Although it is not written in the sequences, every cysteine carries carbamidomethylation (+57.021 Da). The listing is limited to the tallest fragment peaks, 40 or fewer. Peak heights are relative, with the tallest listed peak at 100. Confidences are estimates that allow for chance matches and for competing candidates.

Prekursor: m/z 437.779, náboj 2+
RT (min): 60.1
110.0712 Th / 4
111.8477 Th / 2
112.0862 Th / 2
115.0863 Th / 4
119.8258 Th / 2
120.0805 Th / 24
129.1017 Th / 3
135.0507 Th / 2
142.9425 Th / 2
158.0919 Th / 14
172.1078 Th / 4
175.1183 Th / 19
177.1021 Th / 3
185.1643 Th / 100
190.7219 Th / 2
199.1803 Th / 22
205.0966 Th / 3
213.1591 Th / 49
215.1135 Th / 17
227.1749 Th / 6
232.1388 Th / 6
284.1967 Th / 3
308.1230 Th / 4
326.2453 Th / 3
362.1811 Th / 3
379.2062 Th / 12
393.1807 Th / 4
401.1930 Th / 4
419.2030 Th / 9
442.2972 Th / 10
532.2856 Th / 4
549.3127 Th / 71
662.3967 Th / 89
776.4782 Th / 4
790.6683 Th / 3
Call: VIILGFGR
Confidence: 0.99
Alternative assignments: n/a
Modified residues: none
Calculated mass: 873.5436 Da
Share of listed intensity explained: 89%
Bonds covered: 5 of 7
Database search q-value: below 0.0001
Protein match: Glycosyl transferase family 1 domain-containing protein (HMPREF9195_00271, A0AA87TFI0)
Measured neutral mass: 873.543 Da
Order not shown by the fragments: V1-I2, L4-G5
Fragment annotation: 112.0862 -> imm(R-NH3), 120.0805 -> imm(F), 158.0919 -> y1-NH3+, 175.1183 -> y1+, 177.1021 -> internal GF-CO, 185.1643 -> a2+, 199.1803 -> internal II-CO, 205.0966 -> internal GF, 213.1591 -> b2+, 215.1135 -> y2-NH3+, 227.1749 -> internal II, 232.1388 -> y2+, 284.1967 -> internal ILG, 326.2453 -> b3+, 362.1811 -> y3-NH3+, 379.2062 -> y3+, 419.2030 -> y4-NH3+, 532.2856 -> y5-NH3+, 549.3127 -> y5+, 662.3967 -> y6+

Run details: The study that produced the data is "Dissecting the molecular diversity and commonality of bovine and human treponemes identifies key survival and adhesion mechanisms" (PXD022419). Sample conditions: material: cell pellet. Enzymatic digestion was performed using trypsin. Instrument = Q Exactive.